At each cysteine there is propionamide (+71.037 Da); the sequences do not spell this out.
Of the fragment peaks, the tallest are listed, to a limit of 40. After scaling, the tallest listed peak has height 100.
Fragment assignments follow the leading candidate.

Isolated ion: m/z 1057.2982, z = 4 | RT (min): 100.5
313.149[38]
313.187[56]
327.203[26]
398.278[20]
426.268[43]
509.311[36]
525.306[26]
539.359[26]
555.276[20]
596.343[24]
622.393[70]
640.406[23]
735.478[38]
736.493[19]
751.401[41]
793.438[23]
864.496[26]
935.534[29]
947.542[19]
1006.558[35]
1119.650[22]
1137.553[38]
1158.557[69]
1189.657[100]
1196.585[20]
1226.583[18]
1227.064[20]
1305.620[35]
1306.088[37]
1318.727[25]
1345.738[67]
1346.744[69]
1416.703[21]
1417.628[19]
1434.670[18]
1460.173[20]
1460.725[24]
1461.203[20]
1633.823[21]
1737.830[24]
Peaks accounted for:
313.187 b4
398.278 a5
426.268 b5
539.359 b6
555.276 PEAEK internal
622.393 b7-H2O
640.406 b7
735.478 b8-H2O
751.401 y6
864.496 y7
935.534 y8
1006.558 y9
1119.650 y10
1158.557 y31+++
1345.738 y12
1346.744 y12 isotope
1416.703 y25++
1633.823 y15
Rank 1: AVAALLTIPEAEKSPLM[+15.9949]SEFQSQISSNPELAAIFESIQK with a sodium ion in place of a proton (+21.982 Da) (unlocalised) (prob. 0.40)
Observed mass: 4225.164 Da

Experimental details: The origin of the sample is Homo sapiens. Experimental condition: material: anti-Flag immunoprecipitate from whole-cell lysate; extract: Flag affinity pull-down, SDS-PAGE gel bands. Proteins were proteolysed with trypsin. Setup: Q Exactive HF, HCD.